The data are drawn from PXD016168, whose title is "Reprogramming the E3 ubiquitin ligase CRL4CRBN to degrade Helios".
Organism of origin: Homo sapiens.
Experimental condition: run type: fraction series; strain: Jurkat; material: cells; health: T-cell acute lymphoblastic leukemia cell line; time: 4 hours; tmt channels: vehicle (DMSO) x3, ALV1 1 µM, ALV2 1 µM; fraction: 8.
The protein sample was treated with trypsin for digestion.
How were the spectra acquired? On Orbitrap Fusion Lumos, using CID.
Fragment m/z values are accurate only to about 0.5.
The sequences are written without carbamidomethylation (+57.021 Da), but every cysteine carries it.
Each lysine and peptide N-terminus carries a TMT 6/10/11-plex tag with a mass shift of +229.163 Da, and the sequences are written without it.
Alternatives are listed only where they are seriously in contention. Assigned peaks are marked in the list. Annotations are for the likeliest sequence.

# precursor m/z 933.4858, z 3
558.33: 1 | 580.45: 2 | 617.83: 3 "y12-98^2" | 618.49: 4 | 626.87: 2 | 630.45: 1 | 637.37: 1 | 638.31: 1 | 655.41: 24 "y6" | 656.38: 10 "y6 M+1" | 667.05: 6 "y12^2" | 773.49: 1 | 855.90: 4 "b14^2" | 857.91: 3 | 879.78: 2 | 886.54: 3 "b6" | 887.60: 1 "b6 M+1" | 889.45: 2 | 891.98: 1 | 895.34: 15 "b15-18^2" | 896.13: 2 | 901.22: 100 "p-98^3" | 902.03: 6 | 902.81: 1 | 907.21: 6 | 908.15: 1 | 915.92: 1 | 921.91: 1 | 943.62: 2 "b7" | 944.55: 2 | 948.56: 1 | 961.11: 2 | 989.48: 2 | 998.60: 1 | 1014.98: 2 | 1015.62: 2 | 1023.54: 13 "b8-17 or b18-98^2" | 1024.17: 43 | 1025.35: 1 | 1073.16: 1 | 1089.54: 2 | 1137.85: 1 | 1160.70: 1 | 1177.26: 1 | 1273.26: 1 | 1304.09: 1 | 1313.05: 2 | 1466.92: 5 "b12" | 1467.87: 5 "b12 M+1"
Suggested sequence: TVQSQIGPPLTDSRPLGS(+79.97)PPNATR
Estimated confidence: good, 85%
Could also be: TVQSQIGPPLTDS(+79.97)RPLGSPPNATR (speculative, 10%)
Mods: phosphorylation on S18; Monoisotopic mass: 2797.4327 Da; Organism: Homo sapiens; Order taken from the database: T1-I6, P8-D12, S13-R14, P15-S18, P19-R24